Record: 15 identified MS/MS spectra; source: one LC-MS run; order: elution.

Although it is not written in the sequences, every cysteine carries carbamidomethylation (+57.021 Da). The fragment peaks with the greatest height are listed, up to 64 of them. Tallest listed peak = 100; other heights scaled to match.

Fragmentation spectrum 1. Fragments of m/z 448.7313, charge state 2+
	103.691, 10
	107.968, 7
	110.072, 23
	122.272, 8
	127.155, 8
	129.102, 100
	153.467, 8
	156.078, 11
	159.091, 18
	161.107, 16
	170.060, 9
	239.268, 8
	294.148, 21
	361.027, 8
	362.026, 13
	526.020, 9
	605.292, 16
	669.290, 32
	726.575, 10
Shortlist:
1) KVPYDM[Oxidation]K 0.90
Molecular formula: C40H65N9O12S; Monoisotopic mass: 895.4473 Da; Mass error: +0.8 ppm; Residues whose order the peaks leave open: K1-V2, P3-D5, M6-K7
Fragment assignments: 129.102 y1-H2O+, 294.148 y2+, 605.292 y5-CH4SO+, 669.290 y5+

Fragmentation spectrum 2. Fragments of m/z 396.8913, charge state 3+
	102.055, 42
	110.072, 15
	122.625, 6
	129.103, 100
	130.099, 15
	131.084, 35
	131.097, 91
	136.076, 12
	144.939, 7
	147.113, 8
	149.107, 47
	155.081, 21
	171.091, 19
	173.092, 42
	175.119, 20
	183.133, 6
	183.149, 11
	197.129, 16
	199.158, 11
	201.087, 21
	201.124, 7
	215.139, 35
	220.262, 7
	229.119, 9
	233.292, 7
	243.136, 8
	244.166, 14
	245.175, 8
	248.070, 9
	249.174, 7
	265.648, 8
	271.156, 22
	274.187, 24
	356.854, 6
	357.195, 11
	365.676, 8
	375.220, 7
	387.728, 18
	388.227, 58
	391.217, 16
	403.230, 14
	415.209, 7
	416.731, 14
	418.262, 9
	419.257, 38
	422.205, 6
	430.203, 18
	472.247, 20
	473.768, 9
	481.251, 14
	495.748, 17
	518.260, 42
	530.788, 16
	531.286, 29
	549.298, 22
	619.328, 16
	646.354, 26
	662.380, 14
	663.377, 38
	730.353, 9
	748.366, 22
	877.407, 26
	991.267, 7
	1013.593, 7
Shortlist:
1) KVESVKDEVR 0.99
Molecular formula: C50H89N15O18; Monoisotopic mass: 1187.6510 Da; Mass error: +0.9 ppm; Residues whose order the peaks leave open: S4-V5
Fragment assignments: 102.055 immonium E, 175.119 y1+, 274.187 y2+, 391.217 prec-NH3+++, 403.230 y3+, 416.731 y7++, 472.247 y8-H2O++, 481.251 y8++, 518.260 y4+, 530.788 y9++, 646.354 y5+

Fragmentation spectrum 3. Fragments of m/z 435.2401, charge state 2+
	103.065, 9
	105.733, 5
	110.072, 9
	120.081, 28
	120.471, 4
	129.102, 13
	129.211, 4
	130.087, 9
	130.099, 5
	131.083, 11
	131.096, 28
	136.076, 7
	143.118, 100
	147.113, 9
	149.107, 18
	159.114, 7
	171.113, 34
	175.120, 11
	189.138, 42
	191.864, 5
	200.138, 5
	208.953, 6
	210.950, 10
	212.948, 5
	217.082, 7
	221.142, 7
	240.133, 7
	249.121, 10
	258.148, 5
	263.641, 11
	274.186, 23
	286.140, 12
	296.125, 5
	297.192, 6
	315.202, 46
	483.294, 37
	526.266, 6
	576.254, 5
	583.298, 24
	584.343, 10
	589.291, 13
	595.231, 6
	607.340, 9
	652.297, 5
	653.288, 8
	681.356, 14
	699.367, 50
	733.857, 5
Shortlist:
1) AVDTPAPAK 0.99
Molecular formula: C38H64N10O13; Monoisotopic mass: 868.4654 Da; Mass error: +0.2 ppm; Residues whose order the peaks leave open: A1-V2, P5-A6, P7-A8
Fragment assignments: 129.102 y1-H2O+, 130.087 y1-NH3+, 143.118 a2+, 147.113 y1+, 171.113 b2+, 200.138 y2-H2O+, 217.082 internal DT, 240.133 internal APA, 258.148 a3+, 286.140 b3+, 297.192 y3-H2O+, 315.202 y3+, 483.294 y5+, 584.343 y6+, 681.356 y7-H2O+, 699.367 y7+

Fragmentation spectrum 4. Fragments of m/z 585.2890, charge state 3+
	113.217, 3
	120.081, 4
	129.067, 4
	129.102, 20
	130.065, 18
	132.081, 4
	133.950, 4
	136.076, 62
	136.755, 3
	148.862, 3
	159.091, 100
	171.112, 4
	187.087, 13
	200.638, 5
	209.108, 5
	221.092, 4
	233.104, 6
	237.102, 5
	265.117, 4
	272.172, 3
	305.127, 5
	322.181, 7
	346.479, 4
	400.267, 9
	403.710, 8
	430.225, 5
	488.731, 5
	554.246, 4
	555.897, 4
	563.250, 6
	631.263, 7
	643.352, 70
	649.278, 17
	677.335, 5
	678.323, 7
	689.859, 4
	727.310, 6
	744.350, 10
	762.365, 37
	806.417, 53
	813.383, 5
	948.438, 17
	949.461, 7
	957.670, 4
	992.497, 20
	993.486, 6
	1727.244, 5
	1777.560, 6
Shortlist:
1) KSSGSDSIWYGADRPK 0.90
Molecular formula: C76H116N22O26; Monoisotopic mass: 1752.8431 Da; Mass error: +1.2 ppm; Residues whose order the peaks leave open: S2-S7, G11-D13, R14-K16
Fragment assignments: 129.067 internal GA, 129.102 y1-H2O+, 136.076 immonium Y, 159.091 immonium W, 200.638 y3++, 221.092 internal YG, 322.181 y6++, 400.267 y3+, 403.710 y7++, 631.263 b7-H2O+, 643.352 y6+, 649.278 b7+, 744.350 b8-H2O+, 762.365 b8+, 806.417 y7+, 813.383 y15++, 948.438 b9+, 992.497 y8+

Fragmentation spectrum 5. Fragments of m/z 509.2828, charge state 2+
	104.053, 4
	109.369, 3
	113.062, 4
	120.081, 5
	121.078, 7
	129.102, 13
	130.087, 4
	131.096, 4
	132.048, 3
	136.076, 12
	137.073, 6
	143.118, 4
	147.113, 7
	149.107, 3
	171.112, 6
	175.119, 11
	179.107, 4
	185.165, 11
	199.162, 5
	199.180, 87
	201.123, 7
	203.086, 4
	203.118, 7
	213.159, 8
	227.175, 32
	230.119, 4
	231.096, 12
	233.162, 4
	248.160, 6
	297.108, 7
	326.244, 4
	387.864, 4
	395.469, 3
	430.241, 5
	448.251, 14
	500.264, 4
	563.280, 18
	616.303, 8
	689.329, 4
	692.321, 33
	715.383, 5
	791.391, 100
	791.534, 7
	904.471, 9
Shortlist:
1) IIVEDSSVR 0.99
Molecular formula: C43H76N12O16; Monoisotopic mass: 1016.5502 Da; Mass error: +0.8 ppm; Residues whose order the peaks leave open: S6-V8
Fragment assignments: 175.119 y1+, 185.165 internal IV-CO, 199.180 a2+, 213.159 internal IV, 227.175 b2+, 326.244 b3+, 430.241 y4-H2O+, 448.251 y4+, 563.280 y5+, 692.321 y6+, 791.391 y7+, 904.471 y8+

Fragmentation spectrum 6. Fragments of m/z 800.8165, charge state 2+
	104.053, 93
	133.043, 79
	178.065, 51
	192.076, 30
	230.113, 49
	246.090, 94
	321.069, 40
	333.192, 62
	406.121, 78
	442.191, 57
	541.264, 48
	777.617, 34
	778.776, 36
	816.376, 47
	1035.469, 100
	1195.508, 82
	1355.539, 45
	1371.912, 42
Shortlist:
1) MNCCSQDDSGIWK 0.90
Molecular formula: C63H97N19O24S3; Monoisotopic mass: 1599.6116 Da; Mass error: +4.3 ppm; Residues whose order the peaks leave open: M1-N2, S5-I11, W12-K13
Fragment assignments: 104.053 immonium M, 133.043 immonium C(cam), 246.090 b2+, 321.069 internal CC, 333.192 y2+, 406.121 b3+, 1035.469 y9+, 1195.508 y10+, 1355.539 y11+

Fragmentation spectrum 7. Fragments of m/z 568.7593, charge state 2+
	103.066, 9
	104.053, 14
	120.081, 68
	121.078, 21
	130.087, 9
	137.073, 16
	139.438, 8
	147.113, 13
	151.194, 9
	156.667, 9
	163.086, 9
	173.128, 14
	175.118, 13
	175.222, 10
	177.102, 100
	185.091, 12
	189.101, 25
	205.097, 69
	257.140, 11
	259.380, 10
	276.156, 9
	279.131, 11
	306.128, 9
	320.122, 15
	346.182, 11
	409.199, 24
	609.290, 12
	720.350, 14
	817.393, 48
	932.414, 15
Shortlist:
1) GFDPDTDLEK 0.99
Molecular formula: C49H73N11O20; Monoisotopic mass: 1135.5033 Da; Mass error: +0.6 ppm; Residues whose order the peaks leave open: G1-F2, D5-L8
Fragment assignments: 120.081 immonium F, 130.087 y1-NH3+, 147.113 y1+, 177.102 a2+, 205.097 b2+, 276.156 y2+, 320.122 b3+, 409.199 y7++, 720.350 y6+, 817.393 y7+, 932.414 y8+

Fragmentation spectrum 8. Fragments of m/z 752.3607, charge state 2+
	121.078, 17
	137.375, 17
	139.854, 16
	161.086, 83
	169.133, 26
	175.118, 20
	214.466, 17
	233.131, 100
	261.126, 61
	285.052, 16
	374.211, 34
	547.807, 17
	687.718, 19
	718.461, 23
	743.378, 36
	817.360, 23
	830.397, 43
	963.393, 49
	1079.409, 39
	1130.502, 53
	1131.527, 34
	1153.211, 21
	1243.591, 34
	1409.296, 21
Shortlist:
1) M[Oxidation]ILGQDSPDGGELR 0.90
Molecular formula: C61H102N18O24S; Monoisotopic mass: 1502.7035 Da; Mass error: +2.2 ppm; Residues whose order the peaks leave open: M1-I2, G4-D6, S7-L13
Fragment assignments: 175.118 y1+, 233.131 a2+, 261.126 b2+, 374.211 b3+, 830.397 y8+, 1130.502 y11+, 1243.591 y12+

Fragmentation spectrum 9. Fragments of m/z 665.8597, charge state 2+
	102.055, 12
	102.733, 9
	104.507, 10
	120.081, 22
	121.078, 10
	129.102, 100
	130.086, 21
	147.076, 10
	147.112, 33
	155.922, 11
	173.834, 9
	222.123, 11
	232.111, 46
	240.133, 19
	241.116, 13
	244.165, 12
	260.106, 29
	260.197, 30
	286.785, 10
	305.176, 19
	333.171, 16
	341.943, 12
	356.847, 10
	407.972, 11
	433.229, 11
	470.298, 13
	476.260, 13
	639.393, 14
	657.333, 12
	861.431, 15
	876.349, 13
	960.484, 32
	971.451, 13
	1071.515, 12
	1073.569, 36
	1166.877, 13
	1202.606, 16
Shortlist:
1) KELVDDIEELK 0.99
Molecular formula: C58H99N13O22; Monoisotopic mass: 1329.7028 Da; Mass error: +1.6 ppm; Residues whose order the peaks leave open: D5-E9
Fragment assignments: 102.055 immonium E, 129.102 y1-H2O+, 130.086 y1-NH3+, 147.112 y1+, 240.133 b2-H2O+, 241.116 b2-NH3+, 260.197 y2+, 470.298 b4+, 960.484 y8+, 1071.515 b9+, 1073.569 y9+, 1202.606 y10+

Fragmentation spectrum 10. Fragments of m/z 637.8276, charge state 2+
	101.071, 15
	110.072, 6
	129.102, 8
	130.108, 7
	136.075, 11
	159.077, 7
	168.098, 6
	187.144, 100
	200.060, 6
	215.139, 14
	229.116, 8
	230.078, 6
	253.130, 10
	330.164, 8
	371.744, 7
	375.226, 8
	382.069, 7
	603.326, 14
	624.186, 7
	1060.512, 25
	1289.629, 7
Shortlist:
1) TIDNDIDIIDK 0.90
Molecular formula: C54H91N13O22; Monoisotopic mass: 1273.6402 Da; Mass error: +0.4 ppm; Residues whose order the peaks leave open: T1-I2, N4-I6, D7-I8, I9-K11
Fragment assignments: 129.102 y1-H2O+, 187.144 a2+, 215.139 b2+, 229.116 internal ID, 230.078 internal DN, 330.164 b3+, 375.226 y3+, 603.326 y5+, 1060.512 y9+

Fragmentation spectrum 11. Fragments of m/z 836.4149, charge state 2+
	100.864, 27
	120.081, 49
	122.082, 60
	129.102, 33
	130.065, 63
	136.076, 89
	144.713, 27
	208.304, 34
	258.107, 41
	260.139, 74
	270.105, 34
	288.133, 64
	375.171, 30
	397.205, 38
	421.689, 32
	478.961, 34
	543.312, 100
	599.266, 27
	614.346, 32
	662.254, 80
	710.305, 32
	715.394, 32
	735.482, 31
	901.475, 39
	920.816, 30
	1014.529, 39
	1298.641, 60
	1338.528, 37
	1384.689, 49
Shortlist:
1) TWSPDALDATAPGLEK 0.90
Molecular formula: C74H114N18O26; Monoisotopic mass: 1670.8152 Da; Mass error: +0.0 ppm; Residues whose order the peaks leave open: T1-W2, P4-A6, D8-A9, P12-K16
Fragment assignments: 129.102 y1-H2O+, 260.139 a2+, 288.133 b2+, 375.171 b3+, 397.205 internal PDAL, 543.312 y5+, 614.346 y6+, 715.394 y7+, 901.475 y9+, 1014.529 y10+, 1384.689 y14+

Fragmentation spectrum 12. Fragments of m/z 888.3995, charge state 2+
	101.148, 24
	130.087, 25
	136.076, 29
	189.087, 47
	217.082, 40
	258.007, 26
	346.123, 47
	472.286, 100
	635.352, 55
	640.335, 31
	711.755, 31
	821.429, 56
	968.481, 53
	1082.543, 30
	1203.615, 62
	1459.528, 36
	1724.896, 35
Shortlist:
1) SEEYGEIM[Oxidation]WYPSLR 0.90
Molecular formula: C80H114N18O26S; Monoisotopic mass: 1774.7872 Da; Mass error: -1.6 ppm; Residues whose order the peaks leave open: S1-E2, Y4-I7, P11-R14
Fragment assignments: 136.076 immonium Y, 189.087 a2+, 217.082 b2+, 346.123 b3+, 472.286 y4+, 635.352 y5+, 821.429 y6+, 968.481 y7+, 1203.615 y10-CH4SO+

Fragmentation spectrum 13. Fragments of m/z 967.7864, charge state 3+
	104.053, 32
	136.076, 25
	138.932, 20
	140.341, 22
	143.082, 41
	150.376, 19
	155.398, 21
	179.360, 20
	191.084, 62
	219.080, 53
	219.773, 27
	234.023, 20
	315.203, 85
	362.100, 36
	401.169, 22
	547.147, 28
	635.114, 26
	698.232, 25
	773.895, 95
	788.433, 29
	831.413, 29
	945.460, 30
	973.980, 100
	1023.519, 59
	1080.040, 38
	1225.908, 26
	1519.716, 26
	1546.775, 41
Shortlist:
1) SMMDDYLVGDIDPSSFPDKPTFQPAK 0.90
Molecular formula: C129H193N29O43S2; Monoisotopic mass: 2900.3248 Da; Mass error: +4.3 ppm; Residues whose order the peaks leave open: S1-M2, M3-Y6, D10-I11, P13-K19, P20-Q23, P24-K26
Fragment assignments: 104.053 immonium M, 136.076 immonium Y, 191.084 a2+, 219.080 b2+, 315.203 y3+, 362.100 internal MDD, 401.169 internal GDID, 773.895 y14++, 788.433 y7+, 831.413 y15++, 945.460 y17++, 973.980 y18++, 1023.519 y19++, 1080.040 y20++, 1546.775 y14+

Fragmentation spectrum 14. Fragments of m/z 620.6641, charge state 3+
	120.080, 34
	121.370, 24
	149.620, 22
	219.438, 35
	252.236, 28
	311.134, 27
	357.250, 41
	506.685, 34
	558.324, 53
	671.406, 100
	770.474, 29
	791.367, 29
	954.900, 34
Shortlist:
1) EAQEYGLIDAVISNPLK 0.90
Molecular formula: C83H134N20O28; Monoisotopic mass: 1858.9676 Da; Mass error: +1.5 ppm; Residues whose order the peaks leave open: E1-L7, I8-A10, S13-N14, P15-K17
Fragment assignments: 311.134 b3-H2O+, 357.250 y3+, 558.324 y5+, 671.406 y6+, 770.474 y7+, 791.367 b7+

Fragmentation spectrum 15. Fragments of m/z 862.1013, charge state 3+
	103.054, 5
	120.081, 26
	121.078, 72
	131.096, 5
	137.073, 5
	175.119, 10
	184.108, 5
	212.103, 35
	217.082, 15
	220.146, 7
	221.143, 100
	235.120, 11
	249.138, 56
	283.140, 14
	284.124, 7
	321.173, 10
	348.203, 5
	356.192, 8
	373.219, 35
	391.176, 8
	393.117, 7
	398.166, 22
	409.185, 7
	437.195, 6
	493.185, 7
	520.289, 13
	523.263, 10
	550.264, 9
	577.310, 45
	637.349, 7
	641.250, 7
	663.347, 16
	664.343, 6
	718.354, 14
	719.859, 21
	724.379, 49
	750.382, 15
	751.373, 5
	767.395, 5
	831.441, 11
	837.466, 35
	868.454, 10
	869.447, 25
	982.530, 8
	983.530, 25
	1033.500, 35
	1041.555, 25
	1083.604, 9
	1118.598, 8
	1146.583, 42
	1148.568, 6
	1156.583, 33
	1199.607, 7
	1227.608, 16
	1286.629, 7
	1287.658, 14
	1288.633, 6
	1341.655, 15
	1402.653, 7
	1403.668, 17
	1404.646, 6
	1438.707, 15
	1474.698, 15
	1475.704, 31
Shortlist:
1) SEVPHISPADLPNADGFLFGFPTR 0.99
Molecular formula: C119H174N30O35; Monoisotopic mass: 2583.2758 Da; Mass error: +2.4 ppm; Residues whose order the peaks leave open: S1-E2, V3-H5, A9-D10, G16-F17, P22-T23
Fragment assignments: 120.081 immonium F, 175.119 y1+, 184.108 internal PN-CO, 212.103 internal PN, 217.082 b2+, 235.120 internal PH, 283.140 internal PNA, 284.124 internal PAD, 348.203 internal PHI, 356.192 y3-NH3+, 373.219 y3+, 398.166 internal PNAD, 520.289 y4+, 550.264 b5+, 577.310 y5+, 663.347 b6+, 719.859 y13++, 724.379 y6+, 750.382 b7+, 767.395 y14-H2O++, 837.466 y7+, 869.447 y16++, 1033.500 b10+, 1041.555 y9+, 1146.583 b11+, 1156.583 y10+, 1227.608 y11+, 1341.655 y12+, 1438.707 y13+

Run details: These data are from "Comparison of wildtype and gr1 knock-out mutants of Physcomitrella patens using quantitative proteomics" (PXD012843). The sample is from Physcomitrium patens. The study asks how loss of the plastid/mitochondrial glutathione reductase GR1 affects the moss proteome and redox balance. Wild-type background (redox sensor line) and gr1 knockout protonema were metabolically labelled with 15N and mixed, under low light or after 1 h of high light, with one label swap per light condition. Experimental condition: material: protonema; treatment: high light; time: 1 h; mixed genotypes: wild type background (plastid roGFP2 sensor line) and gr1 knockout. The sample was digested using trypsin. The measurements used Q Exactive as the mass spectrometer and HCD for fragmentation.